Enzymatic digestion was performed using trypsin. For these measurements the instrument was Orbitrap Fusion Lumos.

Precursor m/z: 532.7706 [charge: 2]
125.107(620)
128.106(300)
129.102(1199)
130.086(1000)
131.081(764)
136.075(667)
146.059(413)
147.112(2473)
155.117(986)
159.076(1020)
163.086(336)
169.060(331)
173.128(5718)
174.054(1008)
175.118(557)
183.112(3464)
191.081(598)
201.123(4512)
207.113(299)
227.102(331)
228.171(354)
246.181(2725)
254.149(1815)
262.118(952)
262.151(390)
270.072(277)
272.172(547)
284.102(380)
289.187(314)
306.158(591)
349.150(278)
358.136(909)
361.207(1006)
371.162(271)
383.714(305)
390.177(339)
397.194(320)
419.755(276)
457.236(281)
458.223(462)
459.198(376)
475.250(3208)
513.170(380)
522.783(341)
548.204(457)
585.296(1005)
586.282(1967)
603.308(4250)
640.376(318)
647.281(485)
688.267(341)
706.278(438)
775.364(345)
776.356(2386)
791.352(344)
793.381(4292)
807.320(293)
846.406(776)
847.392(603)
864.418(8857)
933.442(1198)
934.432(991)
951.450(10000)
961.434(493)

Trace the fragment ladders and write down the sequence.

With a charge of 2+, the precursor at m/z 532.7706 amounts to 1063.527 Da as a neutral molecule.

y series, reading in from the C-terminus, initial value water plus a proton (19.018):
y1 147.112: +128.094 = K
y2 246.181: +99.069 = V
y3 361.207: +115.026 = D
y4 475.250: +114.043 = N
y5 603.308: +128.058 = Q
y6 793.381: +190.073 = W(+3.99)
y7 864.418: +71.037 = A
y8 951.450: +87.032 = S
MH+ minus the last y ion: 113.08 = L/I

LSAW(+3.99)QNDVK is the matched peptide, and its calculated mass is 1063.530 Da. Note that the steps do not separate L from I.

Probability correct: 90%
Marked peaks:
| m/z | ion |
|---|---|
| 129.10 | y1-H2O |
| 130.09 | y1-NH3 |
| 131.08 | internal-SA-CO |
| 147.11 | y1 |
| 159.08 | internal-SA |
| 173.13 | a2 |
| 183.11 | b2-H2O |
| 201.12 | b2 |
| 228.17 | y2-H2O |
| 246.18 | y2 |
| 254.15 | b3-H2O |
| 262.12 | internal-AW(+3.99) |
| 349.15 | internal-SAW(+3.99) |
| 358.14 | internal-QND |
| 361.21 | y3 |
| 390.18 | internal-AW(+3.99)Q |
| 397.19 | y6++ |
| 457.24 | y4-H2O |
| 458.22 | y4-NH3 |
| 475.25 | y4 |
| 548.20 | internal-W(+3.99)QND |
| 585.30 | y5-H2O |
| 586.28 | y5-NH3 |
| 603.31 | y5 |
| 775.36 | y6-H2O |
| 776.36 | y6-NH3 |
| 793.38 | y6 |
| 846.41 | y7-H2O |
| 847.39 | y7-NH3 |
| 864.42 | y7 |
| 933.44 | y8-H2O |
| 934.43 | y8-NH3 |
| 951.45 | y8 |